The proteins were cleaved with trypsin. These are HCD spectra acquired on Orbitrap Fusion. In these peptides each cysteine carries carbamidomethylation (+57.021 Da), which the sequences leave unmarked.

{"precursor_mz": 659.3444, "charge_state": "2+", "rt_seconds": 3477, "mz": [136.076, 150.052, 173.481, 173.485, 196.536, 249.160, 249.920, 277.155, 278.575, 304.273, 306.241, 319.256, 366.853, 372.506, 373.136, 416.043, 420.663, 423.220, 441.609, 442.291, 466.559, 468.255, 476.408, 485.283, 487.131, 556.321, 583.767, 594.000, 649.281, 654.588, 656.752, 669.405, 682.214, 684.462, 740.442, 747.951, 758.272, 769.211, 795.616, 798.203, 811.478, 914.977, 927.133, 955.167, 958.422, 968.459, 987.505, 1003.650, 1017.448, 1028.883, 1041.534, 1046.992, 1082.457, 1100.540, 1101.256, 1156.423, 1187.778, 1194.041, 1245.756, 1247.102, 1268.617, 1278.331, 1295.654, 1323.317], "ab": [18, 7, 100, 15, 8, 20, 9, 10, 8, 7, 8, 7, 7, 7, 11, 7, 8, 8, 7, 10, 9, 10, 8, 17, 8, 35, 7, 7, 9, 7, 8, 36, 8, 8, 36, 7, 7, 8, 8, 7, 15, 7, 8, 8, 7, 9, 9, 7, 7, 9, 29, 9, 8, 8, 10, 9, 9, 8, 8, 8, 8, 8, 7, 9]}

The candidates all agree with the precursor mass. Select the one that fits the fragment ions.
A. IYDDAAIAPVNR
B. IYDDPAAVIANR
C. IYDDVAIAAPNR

Option A: IYDDAAIAPVNR.

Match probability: 0.99
Annotated peaks: 136.076 imm Y; 249.160 a2; 277.155 b2; 373.136 internal DDAA; 468.255 y4-17; 485.283 y4; 556.321 y5; 649.281 b6; 669.405 y6; 740.442 y7; 811.478 y8; 1041.534 y10